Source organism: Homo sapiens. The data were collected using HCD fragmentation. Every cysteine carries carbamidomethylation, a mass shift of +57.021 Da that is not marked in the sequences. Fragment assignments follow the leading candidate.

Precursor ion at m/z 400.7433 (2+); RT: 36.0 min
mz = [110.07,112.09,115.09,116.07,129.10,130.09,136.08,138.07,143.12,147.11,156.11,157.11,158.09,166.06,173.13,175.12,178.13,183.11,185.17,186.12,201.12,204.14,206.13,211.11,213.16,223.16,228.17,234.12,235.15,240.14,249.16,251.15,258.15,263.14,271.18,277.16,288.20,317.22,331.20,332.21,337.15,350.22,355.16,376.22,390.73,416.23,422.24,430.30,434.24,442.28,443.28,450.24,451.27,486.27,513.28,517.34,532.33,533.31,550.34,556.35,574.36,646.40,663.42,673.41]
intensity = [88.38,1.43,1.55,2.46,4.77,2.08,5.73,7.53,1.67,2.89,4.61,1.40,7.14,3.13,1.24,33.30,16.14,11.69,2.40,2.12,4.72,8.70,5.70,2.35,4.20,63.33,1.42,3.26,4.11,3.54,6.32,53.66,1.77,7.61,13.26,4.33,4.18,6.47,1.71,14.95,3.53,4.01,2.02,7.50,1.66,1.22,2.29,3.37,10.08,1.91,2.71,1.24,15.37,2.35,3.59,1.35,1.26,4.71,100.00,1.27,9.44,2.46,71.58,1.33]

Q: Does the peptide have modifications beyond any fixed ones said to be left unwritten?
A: Negative.

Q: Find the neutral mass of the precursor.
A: 799.472 Da [(m/z − 1.00728) × 2].

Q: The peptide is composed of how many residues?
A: It has 6 residues.

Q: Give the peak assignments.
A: y4 550.34, immonium H 110.07, y5 663.42, a2 223.16, b2 251.15, y1 175.12, y3 451.27, y2-NH3 271.18, y3-NH3 434.24, internal VY 263.14, internal LVY 376.22, y1-NH3 158.09, internal YL-CO 249.16, immonium Y 136.08, y4-NH3 533.31, internal YL 277.16, internal LV 213.16, y2 288.20, internal VY-CO 235.15, b3 350.22, b4 513.28, y5-NH3 646.40, internal LV-CO 185.17, immonium R-NH3 112.09, y1-H2O 157.11, y4-H2O 532.33

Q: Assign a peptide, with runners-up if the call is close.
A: HLVYLR
Match probability: 0.98

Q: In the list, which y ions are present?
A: y1, y2, y3, y4 and y5.